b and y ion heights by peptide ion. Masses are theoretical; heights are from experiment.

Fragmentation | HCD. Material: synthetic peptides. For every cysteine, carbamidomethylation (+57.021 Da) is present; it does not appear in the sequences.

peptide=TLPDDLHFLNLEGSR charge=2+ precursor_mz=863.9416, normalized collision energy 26
215.139;38 (b(2))
319.172;38 (y(3))
536.780;26 (y(9)++)
561.299;13 (y(5))
593.322;26 (y(10)++)
650.836;38 (y(11)++)
655.330;13 (b(6))
675.342;38 (y(6))
756.876;1000 (y(13)++)
788.426;64 (y(7))
792.389;38 (b(7))
813.418;26 (y(14)++)
935.495;103 (y(8))
939.457;26 (b(8))
1072.553;90 (y(9))
1185.637;26 (y(10))
1512.744;51 (y(13))

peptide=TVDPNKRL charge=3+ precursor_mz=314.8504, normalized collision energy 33
132.102;10 (y(1))
201.123;80 (b(2))
265.674;40 (y(4)++)
288.203;120 (y(2))
314.200;830 (y(5)++)
316.150;40 (b(3))
371.714;80 (y(6)++)
416.298;390 (y(3))
530.341;1000 (y(4))
627.394;640 (y(5))
742.421;60 (y(6))

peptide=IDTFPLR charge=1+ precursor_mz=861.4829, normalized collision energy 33
175.119;140 (y(1))
229.118;30 (b(2))
330.166;60 (b(3))
385.256;90 (y(3))
477.234;30 (b(4))
532.324;40 (y(4))
633.372;1000 (y(5))

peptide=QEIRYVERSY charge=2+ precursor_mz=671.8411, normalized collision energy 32
182.081;190 (y(1))
258.108;143 (b(2))
269.113;143 (y(2))
425.214;143 (y(3))
527.294;95 (b(4))
537.788;286 (b(8)++)
543.291;1000 (y(8)++)
554.257;95 (y(4))
581.304;333 (b(9)++)
653.325;190 (y(5))
789.425;48 (b(6))
816.389;333 (y(6))
918.468;190 (b(7))

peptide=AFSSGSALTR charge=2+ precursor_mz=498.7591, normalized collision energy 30
175.119;50 (y(1))
219.113;270 (b(2))
276.167;30 (y(2))
306.145;50 (b(3))
389.251;40 (y(3))
460.288;60 (y(4))
547.320;100 (y(5))
604.341;270 (y(6))
691.373;300 (y(7))
778.405;1000 (y(8))